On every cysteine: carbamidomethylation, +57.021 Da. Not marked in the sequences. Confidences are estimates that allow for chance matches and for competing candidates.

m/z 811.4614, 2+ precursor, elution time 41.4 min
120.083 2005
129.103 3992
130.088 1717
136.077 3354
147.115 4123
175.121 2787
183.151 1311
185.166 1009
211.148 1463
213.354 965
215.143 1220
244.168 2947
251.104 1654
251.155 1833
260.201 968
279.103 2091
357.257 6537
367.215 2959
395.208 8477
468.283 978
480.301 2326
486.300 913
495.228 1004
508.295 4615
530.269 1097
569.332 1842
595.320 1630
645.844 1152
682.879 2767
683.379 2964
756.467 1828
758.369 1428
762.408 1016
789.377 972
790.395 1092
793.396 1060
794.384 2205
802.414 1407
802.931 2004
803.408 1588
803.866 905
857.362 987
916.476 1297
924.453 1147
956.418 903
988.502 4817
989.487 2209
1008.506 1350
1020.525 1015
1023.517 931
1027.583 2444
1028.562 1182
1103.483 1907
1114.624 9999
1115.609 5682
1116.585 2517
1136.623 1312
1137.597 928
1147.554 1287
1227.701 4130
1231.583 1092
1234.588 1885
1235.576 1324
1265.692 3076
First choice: SGLHISGGQSVLEPIK
ID confidence: 99%
PTMs: none
Chemical formula: C71H120N20O23
Calculated monoisotopic mass: 1620.8835 Da
Error: +15.2 ppm
Bonds covered: 10 of 15
Species: Homo sapiens
Observed mass: 1620.908 Da
Peak identities: y11 1114.624 | b4 395.208 | y3 357.257 | b5 508.295 | y12 1227.701 | y1 147.115 | y1-H2O 129.103 | y13++ 13C 683.379 | a4 367.215 | y13++ 682.879 | y10 1027.583 | a5 480.301 | precursor-NH3++ 802.931 | y1-NH3 130.088 | b6 595.320 | b12 1136.623 | b10 924.453 | y4-H2O 468.283 | y2 260.201 | b11 1023.517 | y4 486.300

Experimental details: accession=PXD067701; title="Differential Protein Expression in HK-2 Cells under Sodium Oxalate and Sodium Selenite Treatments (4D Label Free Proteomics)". The biological material was derived from Homo sapiens. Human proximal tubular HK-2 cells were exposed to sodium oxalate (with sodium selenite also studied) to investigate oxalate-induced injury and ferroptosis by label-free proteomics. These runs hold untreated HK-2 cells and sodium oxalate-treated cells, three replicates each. The sample: strain: HK-2; material: cells. The protein sample was treated with trypsin for digestion. Run on Q Exactive, fragmented with HCD.